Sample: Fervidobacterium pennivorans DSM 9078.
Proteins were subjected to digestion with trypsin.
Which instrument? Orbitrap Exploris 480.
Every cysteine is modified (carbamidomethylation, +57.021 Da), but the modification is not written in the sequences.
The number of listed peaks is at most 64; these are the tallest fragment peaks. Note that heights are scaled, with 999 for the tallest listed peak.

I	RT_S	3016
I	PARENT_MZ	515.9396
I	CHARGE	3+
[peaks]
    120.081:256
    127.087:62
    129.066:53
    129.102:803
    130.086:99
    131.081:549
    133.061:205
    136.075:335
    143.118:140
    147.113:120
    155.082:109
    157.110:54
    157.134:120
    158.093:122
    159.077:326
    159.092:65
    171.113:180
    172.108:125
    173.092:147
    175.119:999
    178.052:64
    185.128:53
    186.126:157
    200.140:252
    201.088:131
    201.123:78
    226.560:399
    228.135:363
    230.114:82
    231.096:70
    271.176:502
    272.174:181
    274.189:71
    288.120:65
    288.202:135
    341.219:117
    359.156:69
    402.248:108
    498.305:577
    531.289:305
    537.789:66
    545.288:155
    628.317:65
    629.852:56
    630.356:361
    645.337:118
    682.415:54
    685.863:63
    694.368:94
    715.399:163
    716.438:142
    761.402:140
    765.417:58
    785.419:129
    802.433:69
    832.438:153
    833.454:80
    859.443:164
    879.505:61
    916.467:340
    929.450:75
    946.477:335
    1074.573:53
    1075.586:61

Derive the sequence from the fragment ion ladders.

In neutral form, the 3+ precursor at m/z 515.9396 has a mass of 1544.797 Da.

y ladder, read from the C-terminal end, beginning with water plus a proton (19.018):
y1 175.119: +156.101 = R
y2 288.202: +113.083 = L/I
y3 402.248: +114.046 = N
y4 531.289: +129.041 = E
y5 630.356: +99.067 = V
y6 761.402: +131.046 = M
y7 832.438: +71.036 = A
y8 946.477: +114.039 = N
y9 1074.573: +128.096 = K
Remainder from the last y ion to MH+: 471.23 = a stretch that the mass alone does not identify

With a proton (1.007) as the starting point, the b ladder from the N-terminus reads:
b2 159.077: +158.070 = a gap consistent with A + S, or G + T
b3 288.120: +129.043 = E
b4 359.156: +71.036 = A
b ion 785.419: +426.263 = a stretch that the mass alone does not identify
b ion 916.467: +131.048 = M

Joining the ladders at b 359.156 and y 1074.573: 113.08 = L/I

So far the sequence reads <158.070>EALKNAMVENLR, with masses in place of the unread parts. L stands for leucine or isoleucine, which have the same mass.

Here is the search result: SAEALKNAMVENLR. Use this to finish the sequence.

SA accounts for the 158.070 gap (calc. 158.069).
Whole peptide: calculated 1544.798 Da, measured 1544.797.

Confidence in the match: secure, 99%
Peaks accounted for: 131.081 a2 | 157.110 y1-18 | 157.134 int AL-28 | 158.093 y1-17 | 159.077 b2 | 173.092 int AE-28 | 175.119 y1 | 185.128 int AL | 200.140 int NL-28 | 201.088 int AE | 228.135 int NL | 271.176 y2-17 | 288.120 b3 | 288.202 y2 | 359.156 b4 | 402.248 y3 | 531.289 y4 | 537.789 y9^2 | 629.852 y11^2 | 630.356 y5 | 685.863 y12-17^2 | 694.368 y12^2 | 761.402 y6 | 785.419 b8 | 832.438 y7 | 916.467 b9 | 929.450 y8-17 | 946.477 y8 | 1074.573 y9 | 1075.586 y9 13C